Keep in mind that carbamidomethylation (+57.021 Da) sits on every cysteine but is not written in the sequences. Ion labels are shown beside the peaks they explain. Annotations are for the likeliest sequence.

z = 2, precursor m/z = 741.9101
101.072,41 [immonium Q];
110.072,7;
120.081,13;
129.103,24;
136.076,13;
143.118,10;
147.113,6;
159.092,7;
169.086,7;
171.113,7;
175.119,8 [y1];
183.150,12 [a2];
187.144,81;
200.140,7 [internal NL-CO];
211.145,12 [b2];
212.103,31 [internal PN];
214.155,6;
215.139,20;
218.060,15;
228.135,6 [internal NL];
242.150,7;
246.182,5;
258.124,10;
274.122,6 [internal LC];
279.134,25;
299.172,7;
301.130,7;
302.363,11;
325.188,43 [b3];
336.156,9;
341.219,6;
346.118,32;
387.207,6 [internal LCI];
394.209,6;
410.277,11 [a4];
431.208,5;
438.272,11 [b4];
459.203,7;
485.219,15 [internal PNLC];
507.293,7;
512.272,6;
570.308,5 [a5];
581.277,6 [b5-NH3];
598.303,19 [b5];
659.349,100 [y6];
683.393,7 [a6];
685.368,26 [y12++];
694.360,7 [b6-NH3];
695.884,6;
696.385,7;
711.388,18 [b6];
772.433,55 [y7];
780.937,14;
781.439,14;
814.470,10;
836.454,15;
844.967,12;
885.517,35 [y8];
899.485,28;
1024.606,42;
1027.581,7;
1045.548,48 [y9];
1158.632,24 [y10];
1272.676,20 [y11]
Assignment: IPNLCILPASQTR [high, 99%]
Elemental formula: C64H111N19O19S; Organism: Legionella pneumophila; Neutral mass: 1481.806 Da

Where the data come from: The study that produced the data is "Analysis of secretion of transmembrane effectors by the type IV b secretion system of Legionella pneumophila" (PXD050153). Organism of origin: Legionella pneumophila. The enzyme used for digestion was trypsin. Tandem mass spectra were obtained on Q Exactive by means of HCD fragmentation.